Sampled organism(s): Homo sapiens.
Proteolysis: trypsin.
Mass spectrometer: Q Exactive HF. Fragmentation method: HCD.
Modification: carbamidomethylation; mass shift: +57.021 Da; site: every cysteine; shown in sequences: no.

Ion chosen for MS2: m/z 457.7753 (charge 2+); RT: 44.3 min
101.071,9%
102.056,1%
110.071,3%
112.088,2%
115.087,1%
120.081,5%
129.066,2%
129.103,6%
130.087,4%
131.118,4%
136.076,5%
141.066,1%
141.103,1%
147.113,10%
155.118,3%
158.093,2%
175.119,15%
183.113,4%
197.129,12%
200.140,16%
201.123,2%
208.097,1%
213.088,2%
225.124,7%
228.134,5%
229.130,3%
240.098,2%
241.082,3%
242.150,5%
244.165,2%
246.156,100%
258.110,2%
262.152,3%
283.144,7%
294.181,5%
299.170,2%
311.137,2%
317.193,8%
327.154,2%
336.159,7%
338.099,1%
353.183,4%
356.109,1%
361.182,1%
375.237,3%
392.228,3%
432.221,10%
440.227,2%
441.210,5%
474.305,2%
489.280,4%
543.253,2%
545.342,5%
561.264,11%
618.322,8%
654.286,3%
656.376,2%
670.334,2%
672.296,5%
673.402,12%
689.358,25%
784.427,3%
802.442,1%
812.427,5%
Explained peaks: 101.071 imm(Q), 112.088 imm(R-NH3), 158.093 y1-NH3, 175.119 y1, 225.124 b2-NH3, 242.150 b2, 262.152 y2, 353.183 b3-NH3, 375.237 y3, 392.228 y7-H2O^2+, 474.305 y4, 545.342 y5, 656.376 y6-NH3, 673.402 y6, 784.427 y7-NH3
Leading candidate: LQQAVLSR (near certain)
Modifications: none
Monoisotopic mass: 913.5345 Da
Intensity explained: 19%
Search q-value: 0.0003
From protein: BRISC complex subunit Abraxas 2 (ABRAXAS2, Q15018)
Position in protein: 261-268
Neutral mass: 913.536 Da
Stretches of unproven order: L1-Q2
Probably co-isolated: NLAENISR, 2+, precursor 458.75. Ions: 228.134 b2, 299.170 b3, 489.280 y4, 618.322 y5, 689.358 y6, 802.442 y7